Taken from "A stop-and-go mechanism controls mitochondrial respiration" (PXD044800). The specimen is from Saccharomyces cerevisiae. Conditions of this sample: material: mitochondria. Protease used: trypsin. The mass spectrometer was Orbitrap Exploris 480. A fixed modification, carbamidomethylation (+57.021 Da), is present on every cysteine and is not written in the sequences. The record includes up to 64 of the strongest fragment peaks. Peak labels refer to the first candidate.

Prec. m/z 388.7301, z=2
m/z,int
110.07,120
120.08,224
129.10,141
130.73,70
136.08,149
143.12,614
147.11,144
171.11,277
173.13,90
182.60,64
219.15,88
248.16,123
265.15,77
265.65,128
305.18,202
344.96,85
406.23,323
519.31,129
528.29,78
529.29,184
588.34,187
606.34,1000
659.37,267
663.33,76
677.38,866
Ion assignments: [(147.11, "y1 +K"), (248.16, "y2 +T"), (305.18, "y3 +G"), (406.23, "y4 +T"), (519.31, "y5 +L"), (606.34, "y6 +S"), (677.38, "y7 +A"), (171.11, "b2 +VA"), (529.29, "b6"), (129.10, "y1-H2O"), (588.34, "y6-H2O"), (659.37, "y7-H2O"), (143.12, "a2")]
Shortlist:
#1 VASLTGTK [99%]
Mods: none
Precursor error: +2.2 ppm
Explained intensity: 78%
Backbone bonds with an ion: 7 of 7
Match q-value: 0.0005
From protein: Prohibitin-2 (PHB2, P50085)
Location: 107-114
Organism: Saccharomyces cerevisiae
Observed mass: 775.446 Da
Order not shown by the fragments: none